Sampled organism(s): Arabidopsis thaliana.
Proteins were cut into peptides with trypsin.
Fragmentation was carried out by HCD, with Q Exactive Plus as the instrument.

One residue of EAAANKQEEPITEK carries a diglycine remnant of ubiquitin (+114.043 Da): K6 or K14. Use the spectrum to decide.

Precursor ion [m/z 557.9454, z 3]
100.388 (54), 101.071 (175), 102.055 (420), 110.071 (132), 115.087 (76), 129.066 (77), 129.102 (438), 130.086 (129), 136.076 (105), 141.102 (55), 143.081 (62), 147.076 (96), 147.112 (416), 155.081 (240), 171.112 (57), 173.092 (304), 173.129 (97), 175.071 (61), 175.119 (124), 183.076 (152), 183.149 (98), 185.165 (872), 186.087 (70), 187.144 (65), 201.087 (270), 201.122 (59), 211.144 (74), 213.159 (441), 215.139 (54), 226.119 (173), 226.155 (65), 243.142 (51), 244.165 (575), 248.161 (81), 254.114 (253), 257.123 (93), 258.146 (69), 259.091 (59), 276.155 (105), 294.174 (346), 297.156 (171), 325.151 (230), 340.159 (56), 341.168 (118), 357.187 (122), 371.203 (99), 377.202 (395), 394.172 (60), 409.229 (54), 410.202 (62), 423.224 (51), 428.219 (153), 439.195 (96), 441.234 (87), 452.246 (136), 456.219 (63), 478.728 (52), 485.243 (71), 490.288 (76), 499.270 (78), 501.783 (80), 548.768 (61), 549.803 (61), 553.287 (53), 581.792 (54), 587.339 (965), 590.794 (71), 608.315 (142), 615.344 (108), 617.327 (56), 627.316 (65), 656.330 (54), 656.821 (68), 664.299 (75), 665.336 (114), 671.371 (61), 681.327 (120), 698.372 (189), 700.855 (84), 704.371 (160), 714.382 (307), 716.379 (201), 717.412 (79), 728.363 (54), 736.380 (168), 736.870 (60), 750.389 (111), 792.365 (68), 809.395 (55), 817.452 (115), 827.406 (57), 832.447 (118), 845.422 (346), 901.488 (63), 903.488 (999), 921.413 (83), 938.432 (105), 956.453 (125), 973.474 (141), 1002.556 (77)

The modification must be on K6, not on K14, to fit y(1) at 147.112, y(3) at 377.202 and y(5) at 587.339. The position is K6, as in EAAANK(gg)QEEPITEK.

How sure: 99%
Marked peaks:
m/z 147.112: y(1)
m/z 276.155: y(2)
m/z 377.202: y(3)
m/z 490.288: y(4)
m/z 587.339: y(5)
m/z 294.174: y(5) 2+
m/z 716.379: y(6)
m/z 845.422: y(7)
m/z 423.224: y(7) 2+
m/z 973.474: y(8)
m/z 608.315: y(9) 2+
m/z 665.336: y(10) 2+
m/z 700.855: y(11) 2+
m/z 736.380: y(12) 2+
m/z 201.087: b(2)
m/z 827.406: b(7)
m/z 956.453: b(8)
m/z 478.728: b(8) 2+
m/z 129.102: y(1)-H2O
m/z 130.086: y(1)-NH3
m/z 258.146: y(2)-H2O
m/z 698.372: y(6)-H2O
m/z 656.330: y(10)-H2O 2+
m/z 656.821: y(10)-NH3 2+
m/z 183.076: b(2)-H2O
m/z 254.114: b(3)-H2O
m/z 325.151: b(4)-H2O
m/z 439.195: b(5)-H2O
m/z 681.327: b(6)-H2O
m/z 341.168: b(6)-H2O 2+
m/z 809.395: b(7)-H2O
m/z 938.432: b(8)-H2O
m/z 102.055: a(1)
m/z 173.092: a(2)
m/z 115.087: int(AA-CO)
m/z 143.081: int(AA)
m/z 183.149: int(PI-CO)
m/z 186.087: int(AN)
m/z 187.144: int(IT-CO)
m/z 211.144: int(PI)
m/z 215.139: int(IT)
m/z 257.123: int(AAN)
m/z 259.091: int(EE)
m/z 357.187: int(NK(gg))
m/z 371.203: int(K(gg)Q)
m/z 441.234: int(EPIT)
m/z 485.243: int(NK(gg)Q)
m/z 101.071: Q immonium